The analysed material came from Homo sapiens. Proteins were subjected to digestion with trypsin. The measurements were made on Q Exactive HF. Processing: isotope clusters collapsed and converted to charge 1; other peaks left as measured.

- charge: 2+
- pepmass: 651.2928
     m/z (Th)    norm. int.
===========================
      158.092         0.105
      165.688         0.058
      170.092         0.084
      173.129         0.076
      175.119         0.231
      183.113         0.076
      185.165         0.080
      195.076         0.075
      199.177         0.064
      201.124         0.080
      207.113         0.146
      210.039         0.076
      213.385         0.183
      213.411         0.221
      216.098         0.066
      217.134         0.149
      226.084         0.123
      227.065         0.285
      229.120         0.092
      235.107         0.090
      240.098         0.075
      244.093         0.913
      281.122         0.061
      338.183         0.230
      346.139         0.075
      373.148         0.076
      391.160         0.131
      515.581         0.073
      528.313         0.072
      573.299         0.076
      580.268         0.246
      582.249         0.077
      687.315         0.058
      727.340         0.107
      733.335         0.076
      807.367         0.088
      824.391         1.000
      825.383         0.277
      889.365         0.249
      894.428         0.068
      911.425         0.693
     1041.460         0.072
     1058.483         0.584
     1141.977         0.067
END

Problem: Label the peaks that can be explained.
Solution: 824.391 y8, 244.093 b2, 911.425 y9, 1058.483 y10, 227.065 b2-NH3, 580.268 y6, 175.119 y1, 207.113 int FS-CO, 391.160 b3, 226.084 b2-H2O, 727.340 y7, 158.092 y1-NH3, 235.107 int FS, 807.367 y8-NH3, 373.148 b3-H2O, 1041.460 y10-NH3, 216.098 a2

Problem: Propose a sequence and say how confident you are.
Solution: DQFSPFSSSSGR (confident)

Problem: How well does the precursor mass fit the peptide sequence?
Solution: Expected m/z 651.2915; deviation +2.0 ppm.

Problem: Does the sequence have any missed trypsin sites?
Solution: No.